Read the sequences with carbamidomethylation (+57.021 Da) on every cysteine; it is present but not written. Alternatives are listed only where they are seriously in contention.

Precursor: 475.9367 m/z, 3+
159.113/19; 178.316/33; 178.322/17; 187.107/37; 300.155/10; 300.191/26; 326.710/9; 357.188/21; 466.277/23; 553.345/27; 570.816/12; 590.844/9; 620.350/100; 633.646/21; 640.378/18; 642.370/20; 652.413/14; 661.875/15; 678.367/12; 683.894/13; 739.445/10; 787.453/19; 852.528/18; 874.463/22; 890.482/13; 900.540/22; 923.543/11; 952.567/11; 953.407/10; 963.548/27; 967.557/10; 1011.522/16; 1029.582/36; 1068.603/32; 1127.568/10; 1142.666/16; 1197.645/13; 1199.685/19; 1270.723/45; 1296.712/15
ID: SVVIHSVIDTEVK
Confidence: 99%
PTMs: none; Chemical formula: C63H108N16O21; Measured neutral mass: 1424.788 Da
Peak assignments: y_11(2+) (620.35), b_2 (187.11), c_10 (1068.60), c_5 (553.35), int. SVI (300.19), z_8 (874.46), a_2 (159.11), c_6 (640.38), c_8 (852.53), z_9 (1011.52), c_12 (1296.71), z_12(2+) (661.88), c_11 (1197.65), y_8 (890.48), y_10(2+) (570.82), c_7 (739.45), c_9 (967.56)

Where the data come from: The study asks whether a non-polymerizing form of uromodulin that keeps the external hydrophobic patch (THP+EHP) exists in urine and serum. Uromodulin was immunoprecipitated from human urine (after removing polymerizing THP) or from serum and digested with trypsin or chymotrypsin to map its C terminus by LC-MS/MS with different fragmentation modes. Recorded for this sample: organism: Homo sapiens; method: Orbitrap Fusion Lumos, trypsin digest, EThcD. Digestion was done with trypsin. Note that fragmentation was by EThcD.